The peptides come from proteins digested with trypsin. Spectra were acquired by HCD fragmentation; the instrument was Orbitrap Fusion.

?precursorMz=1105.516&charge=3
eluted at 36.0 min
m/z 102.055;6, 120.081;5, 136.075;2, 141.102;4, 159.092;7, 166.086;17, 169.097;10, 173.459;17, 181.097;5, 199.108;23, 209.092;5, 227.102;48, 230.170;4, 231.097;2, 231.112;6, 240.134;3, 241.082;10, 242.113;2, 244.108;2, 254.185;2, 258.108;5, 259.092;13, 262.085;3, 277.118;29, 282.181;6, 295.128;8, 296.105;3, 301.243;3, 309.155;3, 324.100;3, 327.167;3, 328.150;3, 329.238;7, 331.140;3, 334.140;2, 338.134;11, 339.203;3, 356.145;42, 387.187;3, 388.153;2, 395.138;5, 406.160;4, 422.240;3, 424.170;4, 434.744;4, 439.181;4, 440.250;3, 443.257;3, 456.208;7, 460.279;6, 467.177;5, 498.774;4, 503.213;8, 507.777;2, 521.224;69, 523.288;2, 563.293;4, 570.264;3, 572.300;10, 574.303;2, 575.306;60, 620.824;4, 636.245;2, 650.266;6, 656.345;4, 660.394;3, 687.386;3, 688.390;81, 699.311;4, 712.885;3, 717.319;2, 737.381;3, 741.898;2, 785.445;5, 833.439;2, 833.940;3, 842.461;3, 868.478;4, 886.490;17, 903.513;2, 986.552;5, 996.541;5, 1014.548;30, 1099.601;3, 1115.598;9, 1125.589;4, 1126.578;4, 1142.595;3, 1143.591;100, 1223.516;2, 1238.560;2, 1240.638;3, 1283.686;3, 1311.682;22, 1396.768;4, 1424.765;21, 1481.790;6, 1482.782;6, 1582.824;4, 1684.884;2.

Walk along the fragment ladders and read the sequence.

Precursor m/z 1105.516, charge 3+, neutral mass 3313.526 Da.

Here is the y series, read from the C-terminus and starting from water plus a proton (19.018):
y1 166.086: +147.068 = F
y2 295.128: +129.042 = E
y3 424.170: +129.042 = E
y4 521.224: +97.054 = P
y5 650.266: +129.042 = E
Step from the last y ion to MH+: 2664.27 = a stretch that the mass alone does not identify

From the N-terminus, the b series, with one proton (1.007) as its origin:
b1 329.238: +328.231 = V with the terminal +229.16
b2 460.279: +131.041 = M
b3 575.306: +115.027 = D
b4 688.390: +113.084 = L/I
b5 785.445: +97.055 = P
b6 886.490: +101.045 = T
b7 1014.548: +128.058 = Q
b8 1143.591: +129.043 = E
b9 1240.638: +97.047 = P
b10 1311.682: +71.044 = A
b11 1424.765: +113.083 = L/I
b12 1481.790: +57.025 = G
b13 1582.824: +101.034 = T

From b 1582.824, y 650.266 and the neutral mass: 1082.45 = a stretch that the mass alone does not identify

What the steps support is (+229.16)-VMDLPTQEPALGT[1082.45]EPEEF; they leave the rest open. I and L are not distinguished.

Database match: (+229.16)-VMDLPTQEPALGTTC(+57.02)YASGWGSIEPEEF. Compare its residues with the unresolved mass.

The gap of 1082.45 is TC(+57.02)YASGWGSI, calculated 1082.449.
The whole peptide comes to 3313.536 Da, against 3313.526 measured.

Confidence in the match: almost certain
Fragment annotation:
166.086 → y1
295.128 → y2
424.170 → y3
521.224 → y4
650.266 → y5
329.238 → b1
460.279 → b2
575.306 → b3
688.390 → b4
785.445 → b5
886.490 → b6
1014.548 → b7
1143.591 → b8
1240.638 → b9
1311.682 → b10
1424.765 → b11
1481.790 → b12
1582.824 → b13
277.118 → y2-18
406.160 → y3-18
503.213 → y4-18
868.478 → b6-18
996.541 → b7-18
1125.589 → b8-18
301.243 → a1
660.394 → a4
986.552 → a7
1115.598 → a8
1283.686 → a10
1396.768 → a11
141.102 → int PA-28
169.097 → int PA
181.097 → int PT-18
199.108 → int PT
209.092 → int EP-18
227.102 → int EP
231.097 → int EE-28
241.082 → int EE-18
244.108 → int GW
258.108 → int QE
259.092 → int EE
262.085 → int TC(+57.02)
282.181 → int PAL
296.105 → int C(+57.02)Y-28
309.155 → int PTQ-18
324.100 → int C(+57.02)Y
327.167 → int PTQ
331.140 → int SGW
338.134 → int EPE-18
339.203 → int PALG
356.145 → int EPE
387.187 → int GSIE
395.138 → int C(+57.02)YA
440.250 → int LPTQ
456.208 → int PTQE
102.055 → E immonium
120.081 → F immonium
136.075 → Y immonium
159.092 → W immonium
230.170 → intact tag
1482.782 → b12 13C